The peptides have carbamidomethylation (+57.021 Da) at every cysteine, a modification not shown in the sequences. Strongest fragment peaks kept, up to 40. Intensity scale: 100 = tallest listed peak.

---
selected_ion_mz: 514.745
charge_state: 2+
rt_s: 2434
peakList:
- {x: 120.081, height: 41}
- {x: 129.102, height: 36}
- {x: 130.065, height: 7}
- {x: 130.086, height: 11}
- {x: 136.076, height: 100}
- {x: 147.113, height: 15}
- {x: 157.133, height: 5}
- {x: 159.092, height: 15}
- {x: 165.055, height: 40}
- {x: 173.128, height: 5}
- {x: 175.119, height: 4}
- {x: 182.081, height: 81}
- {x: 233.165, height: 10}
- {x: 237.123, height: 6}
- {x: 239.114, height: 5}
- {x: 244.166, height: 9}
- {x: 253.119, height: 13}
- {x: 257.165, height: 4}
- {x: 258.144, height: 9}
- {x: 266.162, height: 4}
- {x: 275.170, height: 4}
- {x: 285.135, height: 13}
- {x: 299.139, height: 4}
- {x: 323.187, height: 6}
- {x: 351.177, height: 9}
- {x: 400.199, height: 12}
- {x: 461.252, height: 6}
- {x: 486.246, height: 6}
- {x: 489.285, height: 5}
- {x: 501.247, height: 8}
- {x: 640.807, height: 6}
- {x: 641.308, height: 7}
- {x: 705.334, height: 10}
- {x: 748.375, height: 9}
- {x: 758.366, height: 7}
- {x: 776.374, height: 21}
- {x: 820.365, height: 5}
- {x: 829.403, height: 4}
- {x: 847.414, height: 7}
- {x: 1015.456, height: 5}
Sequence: YVHTFGAAY
Confidence: 99%
Also possible: -
Mods: none
Elemental formula: C50H65N11O13
Monoisotopic mass: 1027.4763 Da
Cleavages seen: 5 of 8
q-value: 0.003
From protein: Fucose binding lectin (B5AXH0)
Position in protein: 36-44
Organism: Dicentrarchus labrax
Precursor neutral mass: 1027.475 Da
Residues whose order the peaks leave open: Y1-H3, F5-G6
Peak assignments:
ion	m/z
imm. F	120.081
imm. Y	136.076
y1	182.081
HT internal	239.114
y2	253.119
b3	400.199
b4	501.247
b6	705.334
a7	748.375
b7-H2O	758.366
b7	776.374
b8-H2O	829.403
b8	847.414

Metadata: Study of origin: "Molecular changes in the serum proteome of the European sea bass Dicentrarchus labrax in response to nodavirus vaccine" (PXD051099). The analysed material came from Dicentrarchus labrax. Protease: trypsin. The data come from Orbitrap Exploris 480.